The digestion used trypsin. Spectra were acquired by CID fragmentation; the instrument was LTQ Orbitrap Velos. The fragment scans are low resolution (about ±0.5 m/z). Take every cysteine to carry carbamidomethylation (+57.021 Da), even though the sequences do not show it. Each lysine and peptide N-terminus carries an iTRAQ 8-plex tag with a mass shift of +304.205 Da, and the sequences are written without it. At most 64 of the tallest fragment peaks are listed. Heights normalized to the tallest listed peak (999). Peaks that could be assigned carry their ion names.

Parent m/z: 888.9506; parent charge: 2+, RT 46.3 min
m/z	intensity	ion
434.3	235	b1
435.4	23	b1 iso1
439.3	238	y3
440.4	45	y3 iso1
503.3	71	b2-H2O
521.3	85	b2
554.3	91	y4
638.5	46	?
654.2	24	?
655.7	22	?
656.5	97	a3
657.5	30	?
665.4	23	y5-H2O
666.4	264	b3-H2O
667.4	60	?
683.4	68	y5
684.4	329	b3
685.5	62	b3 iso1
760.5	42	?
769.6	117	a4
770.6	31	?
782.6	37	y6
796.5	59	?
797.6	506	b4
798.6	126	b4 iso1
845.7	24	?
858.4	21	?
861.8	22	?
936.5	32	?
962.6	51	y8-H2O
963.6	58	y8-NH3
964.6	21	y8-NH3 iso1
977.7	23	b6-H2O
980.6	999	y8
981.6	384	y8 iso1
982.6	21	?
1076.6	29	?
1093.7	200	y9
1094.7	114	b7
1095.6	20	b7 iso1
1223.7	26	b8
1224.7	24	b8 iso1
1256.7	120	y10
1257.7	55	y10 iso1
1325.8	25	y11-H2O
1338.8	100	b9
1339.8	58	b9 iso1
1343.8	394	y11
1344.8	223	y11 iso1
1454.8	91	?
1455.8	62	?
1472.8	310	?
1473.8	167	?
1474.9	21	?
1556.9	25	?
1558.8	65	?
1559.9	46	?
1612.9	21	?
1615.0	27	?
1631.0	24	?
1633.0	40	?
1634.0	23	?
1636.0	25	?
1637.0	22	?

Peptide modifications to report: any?
No modification to report.

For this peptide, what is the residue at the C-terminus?
Arginine (R)

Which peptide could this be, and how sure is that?
ESYIPTVEDTYR
Confidence: 99%

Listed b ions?
b1, b2, b3, b4, b7, b8 and b9.